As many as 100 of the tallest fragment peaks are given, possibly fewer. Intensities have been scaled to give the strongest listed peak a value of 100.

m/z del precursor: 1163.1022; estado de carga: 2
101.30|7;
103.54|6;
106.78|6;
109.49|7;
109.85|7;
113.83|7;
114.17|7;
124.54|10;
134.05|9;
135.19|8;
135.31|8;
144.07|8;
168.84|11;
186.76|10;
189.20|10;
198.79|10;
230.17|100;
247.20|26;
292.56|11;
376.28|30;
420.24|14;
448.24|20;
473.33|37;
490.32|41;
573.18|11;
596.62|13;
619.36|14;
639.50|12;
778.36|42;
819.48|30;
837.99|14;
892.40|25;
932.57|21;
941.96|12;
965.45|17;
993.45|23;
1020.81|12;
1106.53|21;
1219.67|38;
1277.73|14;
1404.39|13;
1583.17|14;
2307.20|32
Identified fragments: 376.28 (y1 +K(tmt)) | 490.32 (y2 +N) | 619.36 (y3 +E) | 819.48 (y5 +SL) | 932.57 (y6 +I) | 1219.67 (y9 +GTE) | 448.24 (b1 +(tmt)-W(diox)) | 778.36 (b4 +NTD) | 892.40 (b5 +N) | 993.45 (b6 +T) | 1106.53 (b7 +L) | 420.24 (a1) | 965.45 (a6) | 230.17 (intact tag)
Putative peptide: (tmt)-W(diox)NTDNTLGTEISLENK(tmt) (90%)
Modifications: a TMT 6/10/11-plex tag on the N-terminus, dioxidation on W1 and a TMT 6/10/11-plex tag on K16
Elemental formula: C94[13C]8H163N23[15N]2O36
Precursor mass error: -0.1 ppm
Measured neutral mass: 2324.190 Da

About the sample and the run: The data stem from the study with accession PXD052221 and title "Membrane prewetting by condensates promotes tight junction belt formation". Biological source: Canis lupus familiaris. Sample details: strain: MDCK-II. Proteolysis: trypsin. Measurements were performed with Orbitrap Fusion Lumos as the instrument.